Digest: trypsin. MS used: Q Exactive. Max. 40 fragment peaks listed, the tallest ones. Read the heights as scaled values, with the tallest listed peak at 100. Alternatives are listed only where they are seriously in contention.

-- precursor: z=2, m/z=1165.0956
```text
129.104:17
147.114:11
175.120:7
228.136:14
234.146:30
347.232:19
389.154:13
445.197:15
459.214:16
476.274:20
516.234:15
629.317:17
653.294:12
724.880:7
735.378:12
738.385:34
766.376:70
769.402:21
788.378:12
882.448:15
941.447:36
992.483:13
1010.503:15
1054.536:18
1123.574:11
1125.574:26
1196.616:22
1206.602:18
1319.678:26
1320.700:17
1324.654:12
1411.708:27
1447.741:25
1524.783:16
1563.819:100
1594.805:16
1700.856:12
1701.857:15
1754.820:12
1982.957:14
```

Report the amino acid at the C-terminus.
Lysine (K)

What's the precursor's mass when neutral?
Multiplying (m/z − 1.00728) by 2 gives a neutral mass of 2328.177 Da.

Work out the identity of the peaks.
y1 +K: 147.11
y2 +S: 234.15
y3 +I: 347.23
y4 +E: 476.27
y6 +C[Carbamidomethyl]V: 735.38
y7 +F: 882.45
y8 +Q: 1010.50
y9 +L: 1123.57
y13: 1563.82
y14 +H: 1700.86
b4: 459.21
b6 +VA: 629.32
b7 +H: 766.38
b9 +PE: 992.48
b11 +TL: 1206.60
b12 +L: 1319.68
b13 +Q: 1447.74
b14 +F: 1594.81
b15 +C[Carbamidomethyl]: 1754.82
b17 +VE: 1982.96
y1-H2O: 129.10
y11-NH3: 1320.70
y12-H2O++: 724.88
a7: 738.39
internal-C[Carbamidomethyl]VE: 389.15
internal-SEEV: 445.20
y14 iso1: 1701.86

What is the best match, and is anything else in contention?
{"ISEEVAHPETLLQFC[Carbamidomethyl]VEISK": "99%"}